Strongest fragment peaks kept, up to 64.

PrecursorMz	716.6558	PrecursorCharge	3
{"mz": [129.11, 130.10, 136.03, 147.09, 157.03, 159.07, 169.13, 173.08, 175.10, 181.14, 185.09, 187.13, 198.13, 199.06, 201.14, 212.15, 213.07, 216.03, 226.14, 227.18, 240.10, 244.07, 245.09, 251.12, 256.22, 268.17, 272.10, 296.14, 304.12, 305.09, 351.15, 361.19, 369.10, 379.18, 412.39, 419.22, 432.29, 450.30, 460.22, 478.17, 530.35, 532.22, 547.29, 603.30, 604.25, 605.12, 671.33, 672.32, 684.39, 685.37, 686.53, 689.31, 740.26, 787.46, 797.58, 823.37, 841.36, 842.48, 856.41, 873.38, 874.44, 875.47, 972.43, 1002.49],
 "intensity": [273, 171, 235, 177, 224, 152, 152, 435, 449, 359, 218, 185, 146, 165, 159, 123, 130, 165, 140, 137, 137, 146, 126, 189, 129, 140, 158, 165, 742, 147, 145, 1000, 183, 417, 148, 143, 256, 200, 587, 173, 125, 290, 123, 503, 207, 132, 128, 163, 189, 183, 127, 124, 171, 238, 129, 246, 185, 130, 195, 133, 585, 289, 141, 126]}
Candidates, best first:
1. KTS[Phospho]DVETMSSQSALALDER | weak
2. KT[Phospho]SDVETMSSQSALALDER | very weak
3. KTSDVET[Phospho]MSSQSALALDER | very weak
Source protein: Microtubule-associated protein 1B (Map1b, P14873); Species: Mus musculus; Neutral mass: 2146.946 Da
Annotated peaks, assuming the first:
304.12  y2
874.44  y8
603.30  y5
175.10  y1
379.18  b3-H2O
532.22  y4
875.47  y8 M+1
787.46  y7
604.25  y5 M+1
856.41  y8-H2O or b16-H2O++
841.36  b7
369.10  a3
740.26  b6
199.06  b3++
419.22  y3
972.43  b8
213.07  b2-NH3
1002.49  y9
530.35  b9++
212.15  b2-H2O

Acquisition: Sample species: Mus musculus. Tandem mass spectra were obtained on Orbitrap Fusion Lumos. Fragment tolerance: 0.5 m/z.